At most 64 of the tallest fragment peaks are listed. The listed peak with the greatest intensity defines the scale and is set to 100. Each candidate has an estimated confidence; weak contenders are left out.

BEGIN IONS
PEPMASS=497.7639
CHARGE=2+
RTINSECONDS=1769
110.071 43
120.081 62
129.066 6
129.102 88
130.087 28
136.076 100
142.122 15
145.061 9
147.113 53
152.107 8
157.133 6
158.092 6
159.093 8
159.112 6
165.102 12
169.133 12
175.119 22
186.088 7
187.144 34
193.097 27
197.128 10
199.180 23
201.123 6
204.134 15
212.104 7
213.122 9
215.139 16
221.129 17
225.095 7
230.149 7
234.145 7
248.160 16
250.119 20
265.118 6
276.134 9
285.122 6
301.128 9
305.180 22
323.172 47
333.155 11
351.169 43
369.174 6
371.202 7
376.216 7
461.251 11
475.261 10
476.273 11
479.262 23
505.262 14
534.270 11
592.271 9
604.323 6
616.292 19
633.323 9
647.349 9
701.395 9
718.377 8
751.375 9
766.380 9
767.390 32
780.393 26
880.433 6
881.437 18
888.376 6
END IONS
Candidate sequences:
* LTFQEATGK (99%)
Modified residues: none; Chemical formula: C44H71N11O15; Backbone bonds with an ion: 8 of 8; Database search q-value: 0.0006; Organism: Homo sapiens; Cleavage: one end was not made by the enzyme; Order not shown by the fragments: none
Annotated peaks: 120.08 imm(F); 129.10 y1-18; 130.09 y1-17; 147.11 y1; 187.14 a2; 197.13 b2-18; 204.13 y2; 215.14 b2; 305.18 y3; 376.22 y4; 505.26 y5; 616.29 y6-17; 633.32 y6; 780.39 y7; 881.44 y8

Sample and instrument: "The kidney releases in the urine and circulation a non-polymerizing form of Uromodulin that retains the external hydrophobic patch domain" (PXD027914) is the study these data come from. The origin of the sample is Homo sapiens. Experimental condition: material: urine; method: Orbitrap Exploris 480, FAIMS 3 compensation voltages, 180 min gradient. Peptides were generated by digestion with trypsin. Method used for fragmentation: HCD.